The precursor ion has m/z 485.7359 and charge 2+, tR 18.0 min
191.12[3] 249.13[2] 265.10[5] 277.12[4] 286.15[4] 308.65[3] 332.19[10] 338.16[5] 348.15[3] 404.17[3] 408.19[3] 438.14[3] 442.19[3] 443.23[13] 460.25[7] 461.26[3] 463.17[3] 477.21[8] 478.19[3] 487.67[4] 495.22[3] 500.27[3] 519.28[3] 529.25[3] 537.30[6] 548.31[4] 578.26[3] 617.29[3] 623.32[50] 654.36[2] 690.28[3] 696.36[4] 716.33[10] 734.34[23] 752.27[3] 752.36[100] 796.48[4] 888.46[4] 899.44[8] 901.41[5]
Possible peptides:
1. AFEYQGQK	firm, 99%
Modified residues: none
Formula: C44H63N11O14
Calculated mass: 969.4556 Da
Mass error: +1.7 ppm
Intensity explained: 69%
Bonds covered: 5 of 7
Source protein: L-glutamate gamma-semialdehyde dehydrogenase (SAMN05444388_101152, A0A1M5FX64)
Location: 319-326
Specificity: one end was not made by the enzyme
Annotation: [(191.12, "a2"), (277.12, "int FE"), (332.19, "y3"), (348.15, "b3"), (443.23, "y4-NH3"), (460.25, "y4"), (477.21, "int YQGQ"), (478.19, "int EYQG"), (623.32, "y5"), (734.34, "y6-H2O"), (752.36, "y6"), (899.44, "y7")]

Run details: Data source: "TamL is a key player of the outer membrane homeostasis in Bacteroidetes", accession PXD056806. Sample species: Flavobacterium johnsoniae. Experimental condition: medium: CYE medium. The proteins underwent trypsin digestion. MS/MS acquired on timsTOF Pro.